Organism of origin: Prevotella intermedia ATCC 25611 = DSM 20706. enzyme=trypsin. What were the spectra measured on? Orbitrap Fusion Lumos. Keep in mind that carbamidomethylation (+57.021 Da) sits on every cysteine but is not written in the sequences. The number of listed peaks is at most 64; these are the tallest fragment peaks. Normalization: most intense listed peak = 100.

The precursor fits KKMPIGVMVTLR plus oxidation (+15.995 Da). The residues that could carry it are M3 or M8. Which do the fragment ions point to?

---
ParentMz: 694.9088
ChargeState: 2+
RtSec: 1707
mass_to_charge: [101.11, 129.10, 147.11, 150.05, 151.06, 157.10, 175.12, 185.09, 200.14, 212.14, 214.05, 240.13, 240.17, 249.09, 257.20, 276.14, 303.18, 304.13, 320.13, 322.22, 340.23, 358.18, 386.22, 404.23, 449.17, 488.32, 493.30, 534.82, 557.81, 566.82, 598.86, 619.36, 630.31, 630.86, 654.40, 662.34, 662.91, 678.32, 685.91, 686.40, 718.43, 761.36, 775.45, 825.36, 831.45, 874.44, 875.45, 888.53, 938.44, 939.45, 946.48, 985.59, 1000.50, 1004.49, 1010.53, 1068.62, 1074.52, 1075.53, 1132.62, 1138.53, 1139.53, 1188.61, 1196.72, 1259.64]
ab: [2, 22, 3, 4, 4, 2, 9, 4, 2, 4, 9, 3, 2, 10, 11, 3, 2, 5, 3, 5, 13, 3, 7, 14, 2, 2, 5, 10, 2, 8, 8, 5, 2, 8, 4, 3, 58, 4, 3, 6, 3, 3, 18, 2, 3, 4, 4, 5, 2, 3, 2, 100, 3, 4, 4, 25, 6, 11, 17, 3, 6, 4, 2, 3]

The site is M3, that is, KKM(ox)PIGVMVTLR. Placement on M3 fits b3 at 404.23, y7 at 775.45 and y9 at 985.59; placement on M8 does not.

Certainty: firm
Peak identities: y9 985.59, parent-64(2+) 662.91, y10-64 1068.62, internal-GV-28 129.10, y7 775.45, y10 1132.62, b3 404.23, b3-64 340.23, b2 257.20, y10-64(2+) 534.82, y1 175.12, y10(2+) 566.82, y11(2+) 630.86, y11-64(2+) 598.86, b3-18 386.22, parent-17(2+) 686.40, y8 888.53, y5 619.36, y9(2+) 493.30, parent-18(2+) 685.91, internal-KM(ox) 276.14, internal-M(ox)PI 358.18, y6 718.43, y4 488.32, y10-18(2+) 557.81, b2-17 240.17, y11-64 1196.72, internal-GV 157.10, a1 101.11
Probably co-isolated: KAEIDVQSELQK [z=2] - y1 147.11, b2 200.14, y7 831.45, y8 946.48, b9 1000.50, y10 1188.61, y11 1259.64